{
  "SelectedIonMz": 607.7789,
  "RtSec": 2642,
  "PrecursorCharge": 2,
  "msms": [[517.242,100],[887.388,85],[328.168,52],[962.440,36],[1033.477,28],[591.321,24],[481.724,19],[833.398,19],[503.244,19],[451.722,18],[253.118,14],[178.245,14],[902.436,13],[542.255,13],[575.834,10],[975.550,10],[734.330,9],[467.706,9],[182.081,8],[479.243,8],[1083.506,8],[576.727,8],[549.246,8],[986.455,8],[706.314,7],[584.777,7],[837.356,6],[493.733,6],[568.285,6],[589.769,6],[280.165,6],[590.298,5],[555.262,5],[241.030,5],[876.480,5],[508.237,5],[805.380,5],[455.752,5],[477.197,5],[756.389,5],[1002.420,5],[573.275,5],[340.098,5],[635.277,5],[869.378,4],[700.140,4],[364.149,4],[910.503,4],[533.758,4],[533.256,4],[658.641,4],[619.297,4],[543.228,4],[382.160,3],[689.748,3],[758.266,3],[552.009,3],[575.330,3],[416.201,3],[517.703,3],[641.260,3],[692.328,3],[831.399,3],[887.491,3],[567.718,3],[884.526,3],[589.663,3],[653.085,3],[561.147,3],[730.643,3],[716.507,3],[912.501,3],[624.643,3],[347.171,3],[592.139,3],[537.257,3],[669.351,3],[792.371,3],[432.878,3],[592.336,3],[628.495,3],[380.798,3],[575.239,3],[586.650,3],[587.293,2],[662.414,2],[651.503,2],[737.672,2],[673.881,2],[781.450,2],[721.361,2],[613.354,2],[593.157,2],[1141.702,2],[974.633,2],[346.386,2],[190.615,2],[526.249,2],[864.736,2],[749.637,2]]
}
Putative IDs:
#1 MPVPGHDVEAY [firm, 99%]
PTMs: none | Formula: C54H79N13O17S | Calculated monoisotopic mass: 1213.5438 Da | Bond coverage: 8 of 10 | Protein: Proton-transporting V-type ATPase complex assembly regulator TMEM9 (TMEM9, Q9P0T7)
Explained peaks: 517.242 (b10++) | 887.388 (y8) | 328.168 (b3) | 962.440 (b9) | 1033.477 (b10) | 481.724 (b9++) | 833.398 (b8) | 253.118 (y2) | 542.255 (y10++) | 734.330 (b7) | 182.081 (y1) | 1083.506 (y10) | 986.455 (y9) | 493.733 (y9++) | 508.237 (b10-H2O++) | 635.277 (internal PGHDVE) | 869.378 (y8-H2O) | 364.149 (y3-H2O) | 533.758 (y10-H2O++ iso1) | 533.256 (y10-H2O++) | 619.297 (b6) | 382.160 (y3)

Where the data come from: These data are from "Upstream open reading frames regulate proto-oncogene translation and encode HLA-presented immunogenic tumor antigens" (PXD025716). The sample was sourced from Homo sapiens. HLA class I immunoaffinity purification with pan-HLA antibody W6/32 from CD34-enriched progenitor cells; peptides separated on 25 cm PepMap nano-LC column, 90 min gradient, Orbitrap Fusion Lumos, data-dependent top-speed CID, m/z 400–650. Sample details: material: CD34-enriched hematopoietic progenitor cells from mobilized blood; clinical group: benign (no hematological malignancy); extract: HLA class I peptides (W6/32 immunoaffinity); method: nano-LC-MS/MS, Orbitrap Fusion Lumos, CID, positive. These peptides were analyzed without prior protease digestion. The peptide ions were fragmented by CID.